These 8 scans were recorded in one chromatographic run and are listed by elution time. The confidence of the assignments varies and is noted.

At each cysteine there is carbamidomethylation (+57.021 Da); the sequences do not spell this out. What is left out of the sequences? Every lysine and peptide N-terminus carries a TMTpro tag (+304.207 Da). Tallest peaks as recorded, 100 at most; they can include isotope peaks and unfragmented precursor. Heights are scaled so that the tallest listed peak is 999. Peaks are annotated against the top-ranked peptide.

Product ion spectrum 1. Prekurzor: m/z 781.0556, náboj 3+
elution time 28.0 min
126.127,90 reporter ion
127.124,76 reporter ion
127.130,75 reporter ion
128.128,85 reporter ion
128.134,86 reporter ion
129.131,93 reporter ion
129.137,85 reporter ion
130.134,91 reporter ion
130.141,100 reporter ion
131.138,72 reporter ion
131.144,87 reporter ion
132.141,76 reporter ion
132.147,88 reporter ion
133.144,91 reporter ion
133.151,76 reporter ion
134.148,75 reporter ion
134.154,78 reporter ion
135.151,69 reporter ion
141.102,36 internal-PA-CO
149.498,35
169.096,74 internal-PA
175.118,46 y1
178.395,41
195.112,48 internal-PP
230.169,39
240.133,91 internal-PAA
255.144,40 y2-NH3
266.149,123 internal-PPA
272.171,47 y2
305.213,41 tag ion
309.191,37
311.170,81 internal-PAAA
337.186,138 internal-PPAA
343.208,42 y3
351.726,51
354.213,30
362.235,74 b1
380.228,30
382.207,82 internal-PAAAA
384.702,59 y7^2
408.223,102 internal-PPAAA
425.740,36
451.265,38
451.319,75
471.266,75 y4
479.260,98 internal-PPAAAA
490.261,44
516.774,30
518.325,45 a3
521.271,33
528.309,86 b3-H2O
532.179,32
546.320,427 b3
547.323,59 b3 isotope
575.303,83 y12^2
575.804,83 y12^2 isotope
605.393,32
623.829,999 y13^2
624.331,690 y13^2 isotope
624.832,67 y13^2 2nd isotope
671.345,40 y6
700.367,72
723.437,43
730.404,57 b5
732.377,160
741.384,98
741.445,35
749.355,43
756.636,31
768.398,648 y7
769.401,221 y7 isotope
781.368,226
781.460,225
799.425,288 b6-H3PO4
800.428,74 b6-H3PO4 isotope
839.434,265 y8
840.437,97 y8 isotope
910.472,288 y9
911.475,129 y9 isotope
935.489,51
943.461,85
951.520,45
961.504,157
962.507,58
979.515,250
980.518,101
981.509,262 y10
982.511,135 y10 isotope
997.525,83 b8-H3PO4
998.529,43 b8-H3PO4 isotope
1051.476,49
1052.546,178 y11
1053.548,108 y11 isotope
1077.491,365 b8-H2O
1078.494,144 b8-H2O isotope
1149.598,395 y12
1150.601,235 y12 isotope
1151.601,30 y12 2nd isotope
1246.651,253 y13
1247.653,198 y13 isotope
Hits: {"GPSPSS(ph)PTPPAAAAPAEQAPR": "95%"}

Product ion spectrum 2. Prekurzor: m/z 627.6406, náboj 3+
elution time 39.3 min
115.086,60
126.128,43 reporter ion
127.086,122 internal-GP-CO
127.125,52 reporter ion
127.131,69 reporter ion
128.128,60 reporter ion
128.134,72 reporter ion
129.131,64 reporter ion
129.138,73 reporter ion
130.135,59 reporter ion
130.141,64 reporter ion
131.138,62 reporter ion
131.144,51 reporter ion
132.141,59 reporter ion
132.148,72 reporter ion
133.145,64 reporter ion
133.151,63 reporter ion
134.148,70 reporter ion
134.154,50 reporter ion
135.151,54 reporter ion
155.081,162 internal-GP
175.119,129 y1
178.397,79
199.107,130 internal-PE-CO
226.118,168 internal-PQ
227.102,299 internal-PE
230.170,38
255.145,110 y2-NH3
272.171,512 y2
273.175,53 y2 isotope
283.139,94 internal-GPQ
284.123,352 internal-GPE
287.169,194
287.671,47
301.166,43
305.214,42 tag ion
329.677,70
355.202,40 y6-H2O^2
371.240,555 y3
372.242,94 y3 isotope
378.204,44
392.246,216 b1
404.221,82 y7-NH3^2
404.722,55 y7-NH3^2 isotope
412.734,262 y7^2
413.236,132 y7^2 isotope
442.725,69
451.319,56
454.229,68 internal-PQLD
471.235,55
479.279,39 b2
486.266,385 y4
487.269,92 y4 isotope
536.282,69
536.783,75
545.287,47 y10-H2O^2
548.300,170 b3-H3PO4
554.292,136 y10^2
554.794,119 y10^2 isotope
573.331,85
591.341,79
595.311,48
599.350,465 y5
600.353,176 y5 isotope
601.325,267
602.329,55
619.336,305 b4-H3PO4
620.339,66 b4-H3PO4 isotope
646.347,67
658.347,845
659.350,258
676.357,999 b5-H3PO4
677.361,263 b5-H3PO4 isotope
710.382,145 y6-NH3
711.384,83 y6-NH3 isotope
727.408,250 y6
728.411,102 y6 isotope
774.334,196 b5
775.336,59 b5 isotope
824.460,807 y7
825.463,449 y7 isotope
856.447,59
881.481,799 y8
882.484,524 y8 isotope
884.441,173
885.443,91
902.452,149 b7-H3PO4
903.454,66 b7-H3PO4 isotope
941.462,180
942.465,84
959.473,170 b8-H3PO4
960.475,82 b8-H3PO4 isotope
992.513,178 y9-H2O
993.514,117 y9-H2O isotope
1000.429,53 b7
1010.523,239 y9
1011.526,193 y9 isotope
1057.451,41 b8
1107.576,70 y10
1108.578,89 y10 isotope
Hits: {"SSS(ph)AGPEGPQLDVPR": "95%"}

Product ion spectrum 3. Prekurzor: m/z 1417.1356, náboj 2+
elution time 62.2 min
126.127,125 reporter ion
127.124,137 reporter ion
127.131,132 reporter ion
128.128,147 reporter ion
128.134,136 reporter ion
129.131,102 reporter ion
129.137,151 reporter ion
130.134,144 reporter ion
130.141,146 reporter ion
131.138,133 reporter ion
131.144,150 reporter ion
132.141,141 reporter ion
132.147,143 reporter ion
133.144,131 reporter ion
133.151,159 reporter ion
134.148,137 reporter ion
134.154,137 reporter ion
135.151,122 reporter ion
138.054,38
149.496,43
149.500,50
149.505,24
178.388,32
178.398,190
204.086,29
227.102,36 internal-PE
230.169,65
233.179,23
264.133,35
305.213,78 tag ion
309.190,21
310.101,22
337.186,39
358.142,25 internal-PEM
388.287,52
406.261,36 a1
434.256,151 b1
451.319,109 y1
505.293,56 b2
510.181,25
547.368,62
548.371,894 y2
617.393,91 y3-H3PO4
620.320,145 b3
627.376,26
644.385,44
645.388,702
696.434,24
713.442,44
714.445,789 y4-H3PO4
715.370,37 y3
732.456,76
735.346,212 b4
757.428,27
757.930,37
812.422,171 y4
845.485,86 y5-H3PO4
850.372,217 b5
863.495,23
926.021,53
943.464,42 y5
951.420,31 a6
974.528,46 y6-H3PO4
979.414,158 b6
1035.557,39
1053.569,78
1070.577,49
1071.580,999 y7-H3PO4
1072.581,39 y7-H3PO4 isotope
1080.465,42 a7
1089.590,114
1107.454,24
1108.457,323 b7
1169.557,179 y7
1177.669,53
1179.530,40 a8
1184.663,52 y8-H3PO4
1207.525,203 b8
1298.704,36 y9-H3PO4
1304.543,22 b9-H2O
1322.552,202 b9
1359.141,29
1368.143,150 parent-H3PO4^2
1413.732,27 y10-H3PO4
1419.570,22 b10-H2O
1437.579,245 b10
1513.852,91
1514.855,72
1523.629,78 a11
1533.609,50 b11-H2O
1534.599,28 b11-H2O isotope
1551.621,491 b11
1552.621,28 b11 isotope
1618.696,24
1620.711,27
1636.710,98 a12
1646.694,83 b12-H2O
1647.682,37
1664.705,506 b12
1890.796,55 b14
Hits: {"EADDDEEVDDNIPEMPS(ph)PK": "99%"}

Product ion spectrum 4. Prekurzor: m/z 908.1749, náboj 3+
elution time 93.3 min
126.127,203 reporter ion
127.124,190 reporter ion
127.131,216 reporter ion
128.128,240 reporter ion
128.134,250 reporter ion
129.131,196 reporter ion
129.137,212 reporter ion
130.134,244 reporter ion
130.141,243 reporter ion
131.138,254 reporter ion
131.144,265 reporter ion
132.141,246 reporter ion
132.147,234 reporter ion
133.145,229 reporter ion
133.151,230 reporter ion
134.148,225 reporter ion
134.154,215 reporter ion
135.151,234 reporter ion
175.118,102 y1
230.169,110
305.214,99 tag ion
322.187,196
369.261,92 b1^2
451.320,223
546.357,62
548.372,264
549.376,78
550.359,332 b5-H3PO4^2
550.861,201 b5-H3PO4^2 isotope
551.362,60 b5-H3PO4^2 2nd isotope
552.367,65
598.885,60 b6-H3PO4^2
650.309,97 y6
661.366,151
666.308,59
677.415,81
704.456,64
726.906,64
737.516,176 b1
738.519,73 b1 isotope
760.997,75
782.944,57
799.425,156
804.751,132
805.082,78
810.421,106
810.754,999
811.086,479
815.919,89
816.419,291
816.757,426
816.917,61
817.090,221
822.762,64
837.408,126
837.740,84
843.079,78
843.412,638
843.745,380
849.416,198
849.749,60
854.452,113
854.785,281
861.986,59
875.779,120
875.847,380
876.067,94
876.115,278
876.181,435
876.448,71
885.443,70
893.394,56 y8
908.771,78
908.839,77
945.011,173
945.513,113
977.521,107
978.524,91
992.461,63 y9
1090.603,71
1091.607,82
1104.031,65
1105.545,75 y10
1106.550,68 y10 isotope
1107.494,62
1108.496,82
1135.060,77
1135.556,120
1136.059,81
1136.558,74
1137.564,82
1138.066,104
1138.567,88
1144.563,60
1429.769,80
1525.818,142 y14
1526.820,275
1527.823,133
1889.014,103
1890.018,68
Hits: {"KPPVS(ph)PPLLLVQDSETTGR": "90%"}

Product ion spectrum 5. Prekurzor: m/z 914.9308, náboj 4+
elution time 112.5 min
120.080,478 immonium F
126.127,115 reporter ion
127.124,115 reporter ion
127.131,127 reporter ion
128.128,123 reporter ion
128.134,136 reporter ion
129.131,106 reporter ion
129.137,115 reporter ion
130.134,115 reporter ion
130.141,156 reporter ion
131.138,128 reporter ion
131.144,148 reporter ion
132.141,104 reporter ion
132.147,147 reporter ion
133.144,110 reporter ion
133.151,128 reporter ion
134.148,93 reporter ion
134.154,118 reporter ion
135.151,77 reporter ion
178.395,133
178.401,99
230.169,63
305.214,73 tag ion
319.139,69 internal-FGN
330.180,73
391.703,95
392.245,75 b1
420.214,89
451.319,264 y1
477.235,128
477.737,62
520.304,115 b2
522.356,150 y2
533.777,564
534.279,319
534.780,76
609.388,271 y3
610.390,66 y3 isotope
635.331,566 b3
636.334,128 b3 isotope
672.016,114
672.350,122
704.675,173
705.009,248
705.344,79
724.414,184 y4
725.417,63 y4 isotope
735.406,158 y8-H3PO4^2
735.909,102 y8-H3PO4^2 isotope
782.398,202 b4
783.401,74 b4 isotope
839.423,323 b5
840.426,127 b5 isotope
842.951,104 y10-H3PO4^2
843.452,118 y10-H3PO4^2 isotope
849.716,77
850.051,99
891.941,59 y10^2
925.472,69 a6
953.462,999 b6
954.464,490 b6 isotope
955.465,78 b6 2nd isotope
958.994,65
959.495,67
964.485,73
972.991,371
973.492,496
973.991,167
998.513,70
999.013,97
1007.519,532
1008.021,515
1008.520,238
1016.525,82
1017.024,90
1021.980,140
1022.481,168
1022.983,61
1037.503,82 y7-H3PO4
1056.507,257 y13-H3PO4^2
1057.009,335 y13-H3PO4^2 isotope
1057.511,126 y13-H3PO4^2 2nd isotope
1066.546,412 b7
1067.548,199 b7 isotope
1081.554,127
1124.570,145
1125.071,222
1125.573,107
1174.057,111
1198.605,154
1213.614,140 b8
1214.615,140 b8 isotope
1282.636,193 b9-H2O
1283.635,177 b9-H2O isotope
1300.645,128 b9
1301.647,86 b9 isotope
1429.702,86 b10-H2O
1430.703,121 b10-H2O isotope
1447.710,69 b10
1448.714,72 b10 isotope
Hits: {"SQDFGNLFSFPS(ph)YSQKS(ph)EDDSAK": "98%"}

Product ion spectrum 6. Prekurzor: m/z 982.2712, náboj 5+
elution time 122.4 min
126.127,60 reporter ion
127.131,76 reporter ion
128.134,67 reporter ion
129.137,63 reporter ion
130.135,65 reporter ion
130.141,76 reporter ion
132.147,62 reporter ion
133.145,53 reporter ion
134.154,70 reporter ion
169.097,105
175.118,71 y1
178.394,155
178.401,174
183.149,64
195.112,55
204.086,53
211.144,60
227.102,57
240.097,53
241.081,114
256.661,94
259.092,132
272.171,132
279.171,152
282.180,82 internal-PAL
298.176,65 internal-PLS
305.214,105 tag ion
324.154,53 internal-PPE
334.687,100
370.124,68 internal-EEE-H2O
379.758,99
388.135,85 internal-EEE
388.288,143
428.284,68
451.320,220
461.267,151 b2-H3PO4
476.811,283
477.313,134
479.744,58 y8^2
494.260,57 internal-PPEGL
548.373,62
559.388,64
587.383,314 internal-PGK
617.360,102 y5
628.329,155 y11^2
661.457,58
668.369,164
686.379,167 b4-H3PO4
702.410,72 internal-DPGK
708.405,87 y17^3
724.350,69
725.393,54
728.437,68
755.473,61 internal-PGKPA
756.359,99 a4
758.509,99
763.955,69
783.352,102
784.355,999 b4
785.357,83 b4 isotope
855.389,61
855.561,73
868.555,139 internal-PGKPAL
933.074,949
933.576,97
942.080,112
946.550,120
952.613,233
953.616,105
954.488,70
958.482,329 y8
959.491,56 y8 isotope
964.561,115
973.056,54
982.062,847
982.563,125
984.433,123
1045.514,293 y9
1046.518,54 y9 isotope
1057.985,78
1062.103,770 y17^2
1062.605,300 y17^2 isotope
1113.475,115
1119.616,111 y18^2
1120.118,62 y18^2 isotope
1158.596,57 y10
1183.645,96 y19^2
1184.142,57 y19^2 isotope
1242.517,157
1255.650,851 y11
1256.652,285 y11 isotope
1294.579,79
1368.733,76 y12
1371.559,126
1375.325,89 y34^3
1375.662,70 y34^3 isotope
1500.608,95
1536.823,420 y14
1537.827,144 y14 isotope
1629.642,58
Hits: {"SS(ph)PQPPEGLTEMEEEEEEEQDPGKPALPLSPEDLESLR": "80%", "S(ph)SPQPPEGLTEMEEEEEEEQDPGKPALPLSPEDLESLR": "10%"}

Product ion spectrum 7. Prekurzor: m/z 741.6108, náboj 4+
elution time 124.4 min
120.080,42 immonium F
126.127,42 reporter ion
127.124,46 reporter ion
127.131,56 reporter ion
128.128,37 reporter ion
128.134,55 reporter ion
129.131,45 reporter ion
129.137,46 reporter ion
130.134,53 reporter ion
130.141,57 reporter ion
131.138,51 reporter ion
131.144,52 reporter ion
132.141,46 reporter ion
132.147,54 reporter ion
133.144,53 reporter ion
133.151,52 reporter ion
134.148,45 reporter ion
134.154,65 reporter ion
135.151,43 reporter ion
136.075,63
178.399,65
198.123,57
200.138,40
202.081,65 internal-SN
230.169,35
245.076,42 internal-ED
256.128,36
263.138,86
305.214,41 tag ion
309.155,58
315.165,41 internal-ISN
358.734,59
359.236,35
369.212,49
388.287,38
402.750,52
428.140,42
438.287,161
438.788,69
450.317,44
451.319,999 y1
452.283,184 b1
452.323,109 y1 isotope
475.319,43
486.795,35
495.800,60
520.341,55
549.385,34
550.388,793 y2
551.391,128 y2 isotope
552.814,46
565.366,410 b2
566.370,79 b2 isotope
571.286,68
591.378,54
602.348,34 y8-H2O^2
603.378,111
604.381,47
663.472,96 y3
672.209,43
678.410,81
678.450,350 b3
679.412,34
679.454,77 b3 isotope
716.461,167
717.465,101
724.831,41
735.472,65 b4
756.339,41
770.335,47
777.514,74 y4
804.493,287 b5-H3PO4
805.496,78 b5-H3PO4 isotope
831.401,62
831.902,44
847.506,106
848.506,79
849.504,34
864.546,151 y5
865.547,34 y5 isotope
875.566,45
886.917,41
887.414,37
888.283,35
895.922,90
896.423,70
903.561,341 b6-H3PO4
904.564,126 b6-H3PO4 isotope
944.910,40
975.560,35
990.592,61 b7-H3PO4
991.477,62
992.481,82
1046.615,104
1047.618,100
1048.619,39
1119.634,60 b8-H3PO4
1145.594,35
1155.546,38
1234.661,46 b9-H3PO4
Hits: {"FIIGS(ph)VSEDNS(ph)EDEISNLVK": "98%"}

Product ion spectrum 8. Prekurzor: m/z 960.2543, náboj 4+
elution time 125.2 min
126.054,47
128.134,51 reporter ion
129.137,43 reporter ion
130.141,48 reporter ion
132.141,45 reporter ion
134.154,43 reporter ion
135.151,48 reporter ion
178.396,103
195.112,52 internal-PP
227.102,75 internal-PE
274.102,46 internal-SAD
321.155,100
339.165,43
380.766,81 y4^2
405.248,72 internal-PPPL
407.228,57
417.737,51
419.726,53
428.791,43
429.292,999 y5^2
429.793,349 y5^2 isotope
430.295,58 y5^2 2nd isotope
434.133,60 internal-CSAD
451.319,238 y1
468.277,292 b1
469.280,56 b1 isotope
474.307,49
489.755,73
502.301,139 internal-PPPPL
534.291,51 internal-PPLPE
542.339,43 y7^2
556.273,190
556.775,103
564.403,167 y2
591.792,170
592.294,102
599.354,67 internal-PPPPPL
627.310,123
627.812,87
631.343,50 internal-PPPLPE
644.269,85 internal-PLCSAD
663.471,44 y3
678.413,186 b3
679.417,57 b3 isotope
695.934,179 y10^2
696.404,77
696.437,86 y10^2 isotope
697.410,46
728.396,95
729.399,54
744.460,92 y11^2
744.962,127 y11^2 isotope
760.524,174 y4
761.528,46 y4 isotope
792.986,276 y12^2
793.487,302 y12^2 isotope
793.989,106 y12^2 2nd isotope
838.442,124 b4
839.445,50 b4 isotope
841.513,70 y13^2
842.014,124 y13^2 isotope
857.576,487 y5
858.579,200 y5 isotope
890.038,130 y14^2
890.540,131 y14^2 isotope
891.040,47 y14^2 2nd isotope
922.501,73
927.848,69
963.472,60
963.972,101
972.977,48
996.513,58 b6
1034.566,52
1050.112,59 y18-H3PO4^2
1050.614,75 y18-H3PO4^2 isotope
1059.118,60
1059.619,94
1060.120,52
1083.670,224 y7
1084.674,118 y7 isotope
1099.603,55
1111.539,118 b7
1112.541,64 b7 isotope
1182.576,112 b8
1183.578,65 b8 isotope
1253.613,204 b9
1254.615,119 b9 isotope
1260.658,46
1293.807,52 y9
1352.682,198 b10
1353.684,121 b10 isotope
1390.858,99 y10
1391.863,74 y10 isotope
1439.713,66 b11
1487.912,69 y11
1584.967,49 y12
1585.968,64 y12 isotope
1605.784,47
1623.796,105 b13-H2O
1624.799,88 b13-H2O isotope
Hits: {"YPLCSADAAVSTTPPGS(ph)PPPPPPLPEPPVLK": "95%"}

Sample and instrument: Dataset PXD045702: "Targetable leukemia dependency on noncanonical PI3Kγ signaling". This sample is of Homo sapiens origin. Proteolytic enzyme: trypsin. The peptide ions were fragmented by HCD; the mass spectrometer was Orbitrap Fusion Lumos.